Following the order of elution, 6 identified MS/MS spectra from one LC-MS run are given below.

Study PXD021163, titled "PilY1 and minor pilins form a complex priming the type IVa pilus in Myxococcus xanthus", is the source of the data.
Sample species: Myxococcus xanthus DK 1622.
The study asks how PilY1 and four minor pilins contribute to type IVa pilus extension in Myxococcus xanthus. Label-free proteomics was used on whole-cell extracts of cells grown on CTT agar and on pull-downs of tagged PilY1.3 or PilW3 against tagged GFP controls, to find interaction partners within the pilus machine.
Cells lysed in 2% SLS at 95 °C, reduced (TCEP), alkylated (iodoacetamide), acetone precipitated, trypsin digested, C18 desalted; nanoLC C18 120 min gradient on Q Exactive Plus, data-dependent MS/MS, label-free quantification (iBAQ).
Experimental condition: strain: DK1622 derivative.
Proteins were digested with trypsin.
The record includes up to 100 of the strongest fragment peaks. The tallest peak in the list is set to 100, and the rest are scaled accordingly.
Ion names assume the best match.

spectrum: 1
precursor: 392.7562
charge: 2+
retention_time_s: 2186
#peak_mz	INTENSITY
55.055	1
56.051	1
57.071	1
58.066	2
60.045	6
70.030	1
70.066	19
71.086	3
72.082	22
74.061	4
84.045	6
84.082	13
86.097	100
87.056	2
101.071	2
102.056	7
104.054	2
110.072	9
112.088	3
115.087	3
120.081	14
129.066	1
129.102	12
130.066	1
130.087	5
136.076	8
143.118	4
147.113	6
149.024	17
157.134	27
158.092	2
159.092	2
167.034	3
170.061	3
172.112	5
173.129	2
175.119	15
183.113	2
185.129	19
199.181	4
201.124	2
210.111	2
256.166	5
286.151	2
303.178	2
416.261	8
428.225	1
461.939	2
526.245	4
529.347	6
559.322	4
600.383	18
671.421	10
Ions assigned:
mz,ion
175.119,y1 +R
303.178,y2 +Q
416.261,y3 +L
529.347,y4 +L
600.383,y5 +A
671.421,y6 +A
185.129,b2 +LA
256.166,b3 +A
158.092,y1-17
286.151,y2-17
157.134,a2
84.045,imm(Q-17)
86.097,imm(L/I)
101.071,imm(Q)
112.088,imm(R-17)
Interpretation: LAALLQR (prob. 99%)

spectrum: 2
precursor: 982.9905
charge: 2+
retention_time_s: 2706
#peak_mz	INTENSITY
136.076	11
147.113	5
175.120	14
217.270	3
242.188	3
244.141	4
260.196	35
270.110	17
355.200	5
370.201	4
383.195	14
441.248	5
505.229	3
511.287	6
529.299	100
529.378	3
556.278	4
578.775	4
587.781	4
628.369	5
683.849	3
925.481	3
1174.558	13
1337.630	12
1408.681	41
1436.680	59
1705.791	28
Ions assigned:
mz,ion
147.113,y1 +K
260.196,y2 +L
529.299,y5 +PGD
628.369,y6 +V
244.141,b2 +SR
556.278,b6
1174.558,b12
587.781,b12^2
1337.630,b13 +Y
1436.680,b14 +V
1705.791,b17 +PGD
242.188,y2-18
511.287,y5-18
578.775,b12-18^2
270.110,int(PGD)
383.195,int(PGDL)
136.076,imm(Y)
Interpretation: SRPSGAPYAGTEYVPGDLK (prob. 90%)

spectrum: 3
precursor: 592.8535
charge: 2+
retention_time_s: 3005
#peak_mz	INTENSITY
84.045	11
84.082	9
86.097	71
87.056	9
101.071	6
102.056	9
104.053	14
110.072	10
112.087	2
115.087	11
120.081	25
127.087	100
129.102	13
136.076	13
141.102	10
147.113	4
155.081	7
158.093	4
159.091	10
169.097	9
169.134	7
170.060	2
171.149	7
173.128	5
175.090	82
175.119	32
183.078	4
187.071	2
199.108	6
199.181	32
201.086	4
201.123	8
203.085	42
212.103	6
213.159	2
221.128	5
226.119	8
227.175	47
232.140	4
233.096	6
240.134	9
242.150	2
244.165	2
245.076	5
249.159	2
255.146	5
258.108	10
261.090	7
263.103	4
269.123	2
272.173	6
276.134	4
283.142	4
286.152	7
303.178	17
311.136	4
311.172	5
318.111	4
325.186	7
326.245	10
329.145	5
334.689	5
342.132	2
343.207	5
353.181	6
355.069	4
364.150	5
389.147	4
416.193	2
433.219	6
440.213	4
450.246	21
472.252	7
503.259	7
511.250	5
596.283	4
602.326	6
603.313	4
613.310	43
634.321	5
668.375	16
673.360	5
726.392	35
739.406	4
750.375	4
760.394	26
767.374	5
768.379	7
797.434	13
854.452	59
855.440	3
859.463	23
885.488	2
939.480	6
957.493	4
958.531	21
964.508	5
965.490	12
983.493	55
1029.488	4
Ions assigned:
mz,ion
175.119,y1 +R
303.178,y2 +Q
503.259,y4 +AE
602.326,y5 +V
673.360,y6 +A
760.394,y7 +S
859.463,y8 +V
958.531,y9 +V
227.175,b2 +IL
326.245,b3 +V
158.093,y1-17
286.152,y2-17
199.181,a2
242.150,int(AVA)
311.136,int(AEQ-18)
329.145,int(AEQ)
84.045,imm(E-18)
86.097,imm(L/I)
101.071,imm(Q)
102.056,imm(E)
112.087,imm(R-17)
Interpretation: ILVVSAVAEQR (prob. 99%)
Further peaks fit a co-eluting peptide: AMEGALYFQR (2+, m/z 593.29): b2 203.085, b4 389.147, y3 450.246, y4 613.310, y5 726.392, y6 797.434, y7 854.452, y8 983.493

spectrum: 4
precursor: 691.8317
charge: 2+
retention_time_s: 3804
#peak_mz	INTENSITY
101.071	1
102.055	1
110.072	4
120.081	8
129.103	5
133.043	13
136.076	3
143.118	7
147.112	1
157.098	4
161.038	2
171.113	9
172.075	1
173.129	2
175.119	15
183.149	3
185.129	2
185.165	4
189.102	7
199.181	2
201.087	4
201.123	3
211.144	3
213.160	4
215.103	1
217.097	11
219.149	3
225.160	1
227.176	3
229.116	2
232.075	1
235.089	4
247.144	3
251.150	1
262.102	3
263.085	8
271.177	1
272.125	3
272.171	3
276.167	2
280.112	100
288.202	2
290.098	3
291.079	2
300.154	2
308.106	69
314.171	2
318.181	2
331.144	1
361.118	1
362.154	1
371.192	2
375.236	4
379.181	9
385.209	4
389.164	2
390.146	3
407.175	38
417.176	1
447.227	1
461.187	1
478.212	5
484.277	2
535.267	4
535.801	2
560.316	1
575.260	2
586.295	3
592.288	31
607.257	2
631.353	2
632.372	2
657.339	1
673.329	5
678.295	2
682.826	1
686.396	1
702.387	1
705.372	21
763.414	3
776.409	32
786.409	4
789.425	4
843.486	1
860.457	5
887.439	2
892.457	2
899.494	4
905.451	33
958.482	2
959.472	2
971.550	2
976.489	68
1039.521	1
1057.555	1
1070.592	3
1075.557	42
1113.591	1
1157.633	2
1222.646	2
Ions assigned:
mz,ion
175.119,y1 +R
288.202,y2 +I
375.236,y3 +S
535.267,y4 +C[Carbamidomethyl]
592.288,y5 +G
705.372,y6 +L
776.409,y7 +A
905.451,y8 +E
976.489,y9 +A
1075.557,y10 +V
308.106,b2 +C[Carbamidomethyl]F
407.175,b3 +V
478.212,b4 +A
607.257,b5 +E
678.295,b6 +A
271.177,y2-17
575.260,y5-17
887.439,y8-18
958.482,y9-18
1057.555,y10-18
290.098,b2-18
389.164,b3-18
133.043,a1
280.112,a2
379.181,a3
682.826,p-18^2
143.118,int(VA-28)
171.113,int(VA)
173.129,int(SI-28)
185.129,int(AL)
201.087,int(AE)
201.123,int(SI)
219.149,int(FV-28)
247.144,int(FV)
272.125,int(AEA)
300.154,int(VAE)
314.171,int(EAL)
318.181,int(FVA)
331.144,int(LGC[Carbamidomethyl])
371.192,int(VAEA)
385.209,int(AEAL)
447.227,int(FVAE)
102.055,imm(E)
120.081,imm(F)
Interpretation: C[Carbamidomethyl]FVAEALGC[Carbamidomethyl]SIR (prob. 99%)

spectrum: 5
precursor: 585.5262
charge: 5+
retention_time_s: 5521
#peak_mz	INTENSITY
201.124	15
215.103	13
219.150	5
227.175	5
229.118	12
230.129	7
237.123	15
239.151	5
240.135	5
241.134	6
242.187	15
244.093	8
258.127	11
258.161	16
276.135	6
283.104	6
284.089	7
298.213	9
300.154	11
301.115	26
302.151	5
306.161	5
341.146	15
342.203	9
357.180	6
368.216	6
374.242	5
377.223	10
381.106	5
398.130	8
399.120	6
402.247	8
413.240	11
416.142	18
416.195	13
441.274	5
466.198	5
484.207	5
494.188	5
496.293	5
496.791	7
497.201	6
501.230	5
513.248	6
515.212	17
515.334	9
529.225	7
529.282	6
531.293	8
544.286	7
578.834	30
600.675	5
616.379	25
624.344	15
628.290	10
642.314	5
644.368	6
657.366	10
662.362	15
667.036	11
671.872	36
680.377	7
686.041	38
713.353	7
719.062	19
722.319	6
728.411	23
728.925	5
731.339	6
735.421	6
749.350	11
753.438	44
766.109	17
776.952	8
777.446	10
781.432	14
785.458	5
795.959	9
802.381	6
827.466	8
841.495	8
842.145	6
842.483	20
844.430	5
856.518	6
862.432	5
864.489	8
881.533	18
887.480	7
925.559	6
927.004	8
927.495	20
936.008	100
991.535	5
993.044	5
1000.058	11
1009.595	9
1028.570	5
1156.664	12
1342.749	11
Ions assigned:
mz,ion
402.247,y3 +NLR
515.334,y4 +L
616.379,y5 +T
753.438,y6 +H
377.223,y6^2
881.533,y7 +K
441.274,y7^2
1009.595,y8 +Q
1156.664,y9 +F
578.834,y9^2
1342.749,y10 +W
671.872,y10^2
728.411,y11^2 +I
887.480,y14^2 +GFN
936.008,y15^2 +P
624.344,y15^3
1000.058,y16^2 +K
667.036,y16^3
766.109,y19^3 +LAL
842.145,y21^3 +DL
215.103,b2 +VD
515.212,b5 +GQD
628.290,b6 +L
735.421,y6-18
368.216,y6-18^2
496.293,y8-18^2
496.791,y8-17^2
927.004,y15-18^2
927.495,y15-17^2
991.535,y16-17^2
497.201,b5-18
201.124,int(DL-28)
227.175,int(LL)
229.118,int(DL)
242.187,int(LK)
244.093,int(QD)
276.135,int(FQ)
298.213,int(LLA)
301.115,int(DGQ)
302.151,int(PGF)
342.203,int(DLL)
357.180,int(QDL)
413.240,int(DLLA)
416.142,int(DGQD)
416.195,int(PGFN)
Interpretation: VDGQDLLALKPGFNIWFQKHTLNLR (prob. 99%)

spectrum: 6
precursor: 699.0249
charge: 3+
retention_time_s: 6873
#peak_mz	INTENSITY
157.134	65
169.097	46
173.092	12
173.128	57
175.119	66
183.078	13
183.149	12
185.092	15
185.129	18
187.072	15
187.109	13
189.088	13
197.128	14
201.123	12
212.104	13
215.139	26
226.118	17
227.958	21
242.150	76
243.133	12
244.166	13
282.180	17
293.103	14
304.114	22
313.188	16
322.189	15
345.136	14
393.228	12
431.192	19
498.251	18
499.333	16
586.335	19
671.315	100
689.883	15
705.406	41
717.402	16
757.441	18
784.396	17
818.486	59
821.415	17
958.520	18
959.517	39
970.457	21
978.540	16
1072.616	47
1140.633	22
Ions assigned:
mz,ion
175.119,y1 +R
322.189,y2 +F
393.228,y3 +A
671.315,y5 +YD
784.396,y6 +I
970.457,y8 +DA
185.129,b2 +AL
242.150,b3 +G
313.188,b4 +A
978.540,b11
157.134,a2
226.118,int(GAP)
282.180,int(PAI)
431.192,int(DPAF)
Interpretation: ALGAPAITDPAFDAIYDAFR (prob. 99%)